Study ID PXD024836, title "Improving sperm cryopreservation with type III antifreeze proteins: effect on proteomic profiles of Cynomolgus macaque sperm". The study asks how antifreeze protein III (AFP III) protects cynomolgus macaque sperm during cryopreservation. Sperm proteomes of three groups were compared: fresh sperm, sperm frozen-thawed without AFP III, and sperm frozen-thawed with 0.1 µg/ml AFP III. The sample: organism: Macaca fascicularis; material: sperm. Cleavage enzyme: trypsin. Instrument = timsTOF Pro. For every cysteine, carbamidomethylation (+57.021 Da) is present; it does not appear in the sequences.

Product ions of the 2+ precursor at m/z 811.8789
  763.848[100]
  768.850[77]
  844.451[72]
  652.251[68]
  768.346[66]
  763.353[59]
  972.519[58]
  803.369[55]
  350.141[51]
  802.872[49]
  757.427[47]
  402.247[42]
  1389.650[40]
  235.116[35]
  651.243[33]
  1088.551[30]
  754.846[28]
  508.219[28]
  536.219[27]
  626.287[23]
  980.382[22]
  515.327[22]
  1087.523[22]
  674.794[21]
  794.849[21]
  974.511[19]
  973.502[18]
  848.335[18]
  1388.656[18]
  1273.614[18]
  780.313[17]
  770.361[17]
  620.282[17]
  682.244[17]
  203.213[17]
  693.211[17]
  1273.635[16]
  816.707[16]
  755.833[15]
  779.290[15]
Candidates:
#1 PHDWDQSNQLQVR | very high, 99%
Modifications: none; Formula: C69H103N23O23; Calculated monoisotopic mass: 1621.7597 Da; Bonds covered: 10 of 12; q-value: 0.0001; Specificity: one end was not made by the enzyme; Stretches of unproven order: Q11-R13
Peaks accounted for: {"b2+": 235.116, "b3+": 350.141, "y3+": 402.247, "y4+": 515.327, "b4+": 536.219, "b5+": 651.243, "y12-NH3++": 754.846, "y6+": 757.427, "y12++": 763.353, "y12++ isotope": 763.848, "b6+": 779.290, "precursor-H2O++": 802.872, "precursor-NH3++": 803.369, "y7+": 844.451, "b7-H2O+": 848.335, "y8+": 972.519, "b8+": 980.382, "y9+": 1087.523, "y10+": 1273.635, "y11+": 1388.656}